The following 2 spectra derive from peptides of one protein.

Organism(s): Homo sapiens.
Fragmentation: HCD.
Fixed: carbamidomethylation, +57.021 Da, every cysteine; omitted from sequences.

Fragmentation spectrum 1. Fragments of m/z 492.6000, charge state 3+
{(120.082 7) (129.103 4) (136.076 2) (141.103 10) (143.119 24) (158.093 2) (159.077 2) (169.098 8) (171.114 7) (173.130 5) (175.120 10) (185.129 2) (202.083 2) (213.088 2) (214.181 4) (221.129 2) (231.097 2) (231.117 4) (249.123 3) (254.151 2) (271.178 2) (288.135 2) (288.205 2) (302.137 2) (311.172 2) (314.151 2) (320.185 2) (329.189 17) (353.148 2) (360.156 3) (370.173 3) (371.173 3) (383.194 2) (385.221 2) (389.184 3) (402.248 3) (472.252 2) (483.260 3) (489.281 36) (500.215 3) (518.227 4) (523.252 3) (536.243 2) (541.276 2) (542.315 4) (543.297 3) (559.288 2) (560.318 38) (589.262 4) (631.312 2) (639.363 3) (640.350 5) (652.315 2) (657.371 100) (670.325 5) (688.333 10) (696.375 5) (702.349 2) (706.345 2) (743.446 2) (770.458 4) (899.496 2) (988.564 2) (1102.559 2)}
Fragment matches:
175.120	y1 +R
288.205	y2 +I
402.248	y3 +N
489.281	y4 +S
560.318	y5 +A
657.371	y6 +P
329.189	y6 2+
770.458	y7 +I
899.496	y8 +E
171.114	b2 +AV
706.345	b7
158.093	y1-NH3
271.178	y2-NH3
385.221	y3-NH3
472.252	y4-NH3
543.297	y5-NH3
639.363	y6-H2O
640.350	y6-NH3
320.185	y6-H2O 2+
311.172	b4-H2O
559.288	b6-H2O
688.333	b7-H2O
143.119	a2
141.103	internal PA-CO
159.077	internal GT
169.098	internal PA
202.083	internal SN
213.088	internal TE-H2O
221.129	internal TF-CO
231.097	internal TE
249.123	internal TF
370.173	internal PASN
483.260	internal PASNI
120.082	immonium F
Leading candidate: AVGTFTEIPASNIR
Probability correct: 99%

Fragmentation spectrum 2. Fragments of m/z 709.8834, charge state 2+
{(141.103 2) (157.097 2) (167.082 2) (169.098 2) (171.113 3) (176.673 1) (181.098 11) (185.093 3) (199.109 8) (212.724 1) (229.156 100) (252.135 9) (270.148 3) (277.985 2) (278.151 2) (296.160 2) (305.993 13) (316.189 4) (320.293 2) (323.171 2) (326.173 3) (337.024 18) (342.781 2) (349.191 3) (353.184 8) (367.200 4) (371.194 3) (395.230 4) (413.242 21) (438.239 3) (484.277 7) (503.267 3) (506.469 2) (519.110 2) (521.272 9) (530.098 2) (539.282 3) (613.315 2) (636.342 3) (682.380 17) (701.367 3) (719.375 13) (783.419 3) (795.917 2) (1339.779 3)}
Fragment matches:
229.156	y2 +PL
316.189	y3 +S
413.242	y4 +P
484.277	y5 +A
682.380	y7 +PT
199.109	b2 +PT
296.160	b3 +P
367.200	b4 +A
636.342	b7 +PTA
395.230	y4-H2O
181.098	b2-H2O
278.151	b3-H2O
349.191	b4-H2O
719.375	b8-H2O
171.113	a2
701.367	prec-NH3 2+
141.103	internal PA-CO
157.097	internal PS-CO
167.082	internal PS-H2O
169.098	internal PA
185.093	internal PS
252.135	internal TPA-H2O
270.148	internal TPA
353.184	internal APSP
371.194	internal PTAT
438.239	internal PAPTA
539.282	internal PAPTAT
Leading candidate: PTPAPTATPTAPSPL
Probability correct: 99%

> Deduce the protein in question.
Pyruvate dehydrogenase protein X component, mitochondrial (PDHX, O00330).

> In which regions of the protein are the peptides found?
PTPAPTATPTAPSPL (233-247), AVGTFTEIPASNIR (271-284).

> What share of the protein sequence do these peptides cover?
In residues: 29 of 501, or 6%.